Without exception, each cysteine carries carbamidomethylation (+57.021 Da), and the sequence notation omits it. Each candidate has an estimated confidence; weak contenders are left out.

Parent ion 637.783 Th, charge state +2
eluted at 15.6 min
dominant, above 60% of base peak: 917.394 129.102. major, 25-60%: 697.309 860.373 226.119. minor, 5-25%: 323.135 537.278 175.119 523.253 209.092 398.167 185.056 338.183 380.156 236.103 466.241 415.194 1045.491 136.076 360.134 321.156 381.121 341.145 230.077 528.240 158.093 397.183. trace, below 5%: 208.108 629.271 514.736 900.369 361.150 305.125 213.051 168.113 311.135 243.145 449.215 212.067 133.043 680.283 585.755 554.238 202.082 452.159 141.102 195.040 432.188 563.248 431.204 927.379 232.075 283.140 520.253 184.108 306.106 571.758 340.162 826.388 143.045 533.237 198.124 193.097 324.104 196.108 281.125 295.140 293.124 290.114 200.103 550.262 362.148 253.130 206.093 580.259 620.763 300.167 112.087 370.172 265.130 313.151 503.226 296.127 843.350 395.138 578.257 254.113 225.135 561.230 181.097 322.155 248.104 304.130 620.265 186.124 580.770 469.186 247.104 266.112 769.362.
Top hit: DNKGYCAQYR (prob. 99%)
PTMs: only the fixed ones
Molecular formula: C53H79N17O18S
Matched intensity: 59%
Bonds covered: 8 of 9
Neutral mass: 1273.551 Da
Ion assignments: y1 = 175.12, y2 = 338.18, y3 = 466.24, y4 = 537.28, y5 = 697.31, y6 = 860.37, y7 = 917.39, y8 = 1045.49, y8(2+) = 523.25, b2 = 230.08, b4 = 415.19, b5 = 578.26, y1-17 = 158.09, y2-17 = 321.16, y3-17 = 449.22, y4-17 = 520.25, y5-17 = 680.28, y6-17 = 843.35, y7-17 = 900.37, y8-17(2+) = 514.74, y9-17(2+) = 571.76, b2-18 = 212.07, b2-17 = 213.05, b3-18 = 340.16, b3-17 = 341.15, b4-18 = 397.18, b4-17 = 398.17, b5-17 = 561.23, a2 = 202.08, a5 = 550.26, prec-17(2+) = 629.27, int. KG = 186.12, int. AQ = 200.10, int. CA = 232.08, int. NK = 243.15, int. NKG = 300.17, int. YC = 324.10, int. CAQ = 360.13, int. GYC = 381.12, int. YCA = 395.14, int. GYCA = 452.16, immonium R-17 = 112.09, immonium C(cam) = 133.04, immonium Y = 136.08

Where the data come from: Sample conditions: run type: standard. Spectra were acquired by HCD fragmentation. Source: synthetic peptides.